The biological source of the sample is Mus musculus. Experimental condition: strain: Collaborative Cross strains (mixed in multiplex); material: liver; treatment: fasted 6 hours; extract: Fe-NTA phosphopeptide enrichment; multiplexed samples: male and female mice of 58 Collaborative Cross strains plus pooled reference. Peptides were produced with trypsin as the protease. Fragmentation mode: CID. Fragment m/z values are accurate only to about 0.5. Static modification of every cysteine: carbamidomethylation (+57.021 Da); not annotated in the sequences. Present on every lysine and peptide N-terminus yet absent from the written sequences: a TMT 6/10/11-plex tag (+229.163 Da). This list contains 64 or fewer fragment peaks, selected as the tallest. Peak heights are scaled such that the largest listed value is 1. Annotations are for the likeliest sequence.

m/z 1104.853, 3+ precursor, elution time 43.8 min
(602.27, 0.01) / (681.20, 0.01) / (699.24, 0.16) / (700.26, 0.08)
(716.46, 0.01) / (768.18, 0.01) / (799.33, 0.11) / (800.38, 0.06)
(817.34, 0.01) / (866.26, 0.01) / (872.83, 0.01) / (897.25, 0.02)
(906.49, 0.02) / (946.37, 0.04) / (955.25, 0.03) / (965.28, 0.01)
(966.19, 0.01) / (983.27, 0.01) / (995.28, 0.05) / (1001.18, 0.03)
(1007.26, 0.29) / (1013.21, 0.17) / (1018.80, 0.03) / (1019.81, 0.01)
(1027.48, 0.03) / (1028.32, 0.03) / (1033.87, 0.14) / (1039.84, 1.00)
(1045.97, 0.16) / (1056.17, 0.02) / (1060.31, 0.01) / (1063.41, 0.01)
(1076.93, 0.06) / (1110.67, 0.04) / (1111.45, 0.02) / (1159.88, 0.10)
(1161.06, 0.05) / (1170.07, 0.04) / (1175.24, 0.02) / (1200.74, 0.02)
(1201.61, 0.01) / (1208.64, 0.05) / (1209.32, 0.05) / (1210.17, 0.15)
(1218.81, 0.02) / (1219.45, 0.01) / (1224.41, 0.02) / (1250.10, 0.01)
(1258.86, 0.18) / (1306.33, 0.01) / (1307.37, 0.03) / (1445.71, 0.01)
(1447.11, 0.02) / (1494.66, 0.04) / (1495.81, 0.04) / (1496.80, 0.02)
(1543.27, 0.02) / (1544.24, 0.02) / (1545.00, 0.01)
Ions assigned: {"699.24": "y4", "700.26": "y4 isotope", "799.33": "b3-H3PO4", "946.37": "b10-H3PO4++", "995.28": "y6", "1018.80": "y13-H2O++", "1027.48": "y14-H3PO4++", "1110.67": "b13-H3PO4++", "1159.88": "y15++ or b13++", "1175.24": "b14-H3PO4++", "1208.64": "y16++", "1258.86": "b15-H3PO4++"}
Rank 1: EKT(+79.97)PS(+79.97)PKEEDEEAES(+79.97)PPEK - fairly high
Mods: phosphorylation on T3, phosphorylation on S5 and phosphorylation on S15
Chemical formula: C122[13C]16H225N26[15N]4O56P3
Monoisotopic mass: 3311.5312 Da
Share of listed intensity explained: 24%
Cleavages seen: 3 of 18
Measured neutral mass: 3311.537 Da